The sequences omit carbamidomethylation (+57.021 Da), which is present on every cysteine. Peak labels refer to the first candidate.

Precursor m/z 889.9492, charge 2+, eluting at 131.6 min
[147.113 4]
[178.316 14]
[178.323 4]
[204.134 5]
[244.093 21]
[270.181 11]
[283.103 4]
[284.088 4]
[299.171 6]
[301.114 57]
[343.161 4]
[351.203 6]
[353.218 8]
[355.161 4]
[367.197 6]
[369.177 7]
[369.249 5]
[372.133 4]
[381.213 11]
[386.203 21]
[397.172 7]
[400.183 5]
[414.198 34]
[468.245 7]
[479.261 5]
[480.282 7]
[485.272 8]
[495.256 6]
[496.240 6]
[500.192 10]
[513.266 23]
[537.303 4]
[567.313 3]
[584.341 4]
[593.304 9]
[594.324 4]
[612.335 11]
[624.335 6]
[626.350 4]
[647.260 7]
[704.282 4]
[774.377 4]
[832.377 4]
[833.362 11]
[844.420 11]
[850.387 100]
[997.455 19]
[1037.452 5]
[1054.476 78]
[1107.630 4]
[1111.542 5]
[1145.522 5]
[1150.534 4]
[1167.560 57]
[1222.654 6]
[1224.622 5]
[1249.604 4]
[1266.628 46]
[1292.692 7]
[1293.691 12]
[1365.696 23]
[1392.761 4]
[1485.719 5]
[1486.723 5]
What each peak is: 147.113 = y1; 204.134 = y2; 351.203 = y3; 479.261 = y4; 593.304 = y5; 850.387 = y7; 997.455 = y8; 1054.476 = y9; 1167.560 = y10; 1266.628 = y11; 1365.696 = y12; 244.093 = b2; 301.114 = b3; 414.198 = b4; 513.266 = b5; 612.335 = b6; 833.362 = y7-NH3; 1037.452 = y9-NH3; 1150.534 = y10-NH3; 1249.604 = y11-NH3; 283.103 = b3-H2O; 284.088 = b3-NH3; 397.172 = b4-NH3; 495.256 = b5-H2O; 496.240 = b5-NH3; 594.324 = b6-H2O; 386.203 = a4; 485.272 = a5; 584.341 = a6; 270.181 = int GLV; 299.171 = int QGL; 369.249 = int GLVV; 372.133 = int PCN; 500.192 = int PCNQ; 647.260 = int PCNQF; 704.282 = int PCNQFG
ID: DQGLVVLGFPCNQFGK (confidence 0.99)
Modifications: only the fixed ones
Elemental formula: C80H123N21O23S
Calculated mass: 1777.8821 Da
Precursor error: +1.0 ppm
Intensity explained: 79%
Cleavages seen: 13 of 15
Order not fixed by the main ion series: D1-Q2, P10-C11

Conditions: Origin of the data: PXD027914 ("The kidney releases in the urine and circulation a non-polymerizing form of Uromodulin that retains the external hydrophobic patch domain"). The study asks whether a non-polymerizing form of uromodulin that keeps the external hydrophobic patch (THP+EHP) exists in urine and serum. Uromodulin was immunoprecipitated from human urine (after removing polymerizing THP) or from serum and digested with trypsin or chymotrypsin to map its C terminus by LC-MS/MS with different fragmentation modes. Enzyme used for proteolysis: trypsin. Fragmentation | HCD.